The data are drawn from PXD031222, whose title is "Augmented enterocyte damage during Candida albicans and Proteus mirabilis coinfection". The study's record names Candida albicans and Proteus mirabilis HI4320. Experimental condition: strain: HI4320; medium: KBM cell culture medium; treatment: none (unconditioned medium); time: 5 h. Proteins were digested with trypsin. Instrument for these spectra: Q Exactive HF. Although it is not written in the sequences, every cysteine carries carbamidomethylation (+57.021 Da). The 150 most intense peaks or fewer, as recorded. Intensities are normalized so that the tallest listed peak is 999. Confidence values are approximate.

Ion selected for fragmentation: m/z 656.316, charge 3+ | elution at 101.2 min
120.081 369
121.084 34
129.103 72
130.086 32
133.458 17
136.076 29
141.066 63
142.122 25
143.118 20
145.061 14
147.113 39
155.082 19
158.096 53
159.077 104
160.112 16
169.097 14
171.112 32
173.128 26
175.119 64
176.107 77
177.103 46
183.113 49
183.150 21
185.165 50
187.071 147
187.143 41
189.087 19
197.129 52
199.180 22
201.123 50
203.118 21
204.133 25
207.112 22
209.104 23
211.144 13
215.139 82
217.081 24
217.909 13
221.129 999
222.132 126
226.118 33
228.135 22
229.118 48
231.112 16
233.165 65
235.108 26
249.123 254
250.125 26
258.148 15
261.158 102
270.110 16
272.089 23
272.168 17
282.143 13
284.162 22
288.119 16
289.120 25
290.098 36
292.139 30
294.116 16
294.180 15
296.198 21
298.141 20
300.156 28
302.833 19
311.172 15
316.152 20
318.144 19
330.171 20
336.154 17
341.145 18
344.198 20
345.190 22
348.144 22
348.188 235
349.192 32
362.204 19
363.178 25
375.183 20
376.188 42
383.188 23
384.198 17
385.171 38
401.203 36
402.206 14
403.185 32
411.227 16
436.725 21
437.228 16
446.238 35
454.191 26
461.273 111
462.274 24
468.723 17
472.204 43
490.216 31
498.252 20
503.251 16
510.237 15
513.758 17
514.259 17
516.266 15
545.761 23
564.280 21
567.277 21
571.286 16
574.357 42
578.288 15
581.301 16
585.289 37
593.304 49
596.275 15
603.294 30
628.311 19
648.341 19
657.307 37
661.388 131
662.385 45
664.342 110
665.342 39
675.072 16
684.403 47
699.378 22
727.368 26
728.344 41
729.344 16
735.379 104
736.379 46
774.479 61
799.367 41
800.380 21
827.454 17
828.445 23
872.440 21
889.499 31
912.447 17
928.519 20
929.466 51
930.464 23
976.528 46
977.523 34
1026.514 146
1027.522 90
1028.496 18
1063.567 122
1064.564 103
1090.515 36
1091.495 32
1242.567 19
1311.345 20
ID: GEITFLDTPGHAAFTSM(ox)R
Posterior probability: 90%
Modifications: oxidation on M17 | Formula: C86H131N23O28S | Share of listed intensity explained: 27% | Backbone bonds with an ion: 10 of 17 | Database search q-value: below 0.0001 | Protein match: Translation initiation factor IF-2 (infB, B4F2B9) | Observed mass: 1965.926 Da | Order not fixed by the main ion series: G1-E2, F5-D7, P9-G10, A13-F14, T15-M17
Fragment annotation:
120.081 imm(F)
187.071 b2+
1026.514 y10-CH4SO+
664.342 y6-CH4SO+
159.077 a2+
735.379 y7-CH4SO+
1027.522 y10-CH4SO+ isotope
175.119 y1+
158.096 y1-NH3+
929.466 y9-CH4SO+
593.304 y5-CH4SO+
736.379 y7-CH4SO+ isotope
728.344 y6+
799.367 y7+
665.342 y6-CH4SO+ isotope
1090.515 y10+
401.203 b4+
446.238 y4-CH4SO+
121.084 imm(F) isotope
300.156 b3+
545.761 y10++
383.188 b4-H2O+
930.464 y9-CH4SO+ isotope
345.190 y3-CH4SO+
436.725 y8-CH4SO++
564.280 y11-CH4SO++
872.440 y8-CH4SO+
468.723 y8++
513.758 y10-CH4SO++
514.259 y10-CH4SO++ isotope
437.228 y8-CH4SO++ isotope
729.344 y6+ isotope
510.237 y4+
596.275 y11++
402.206 b4+ isotope
282.143 b3-H2O+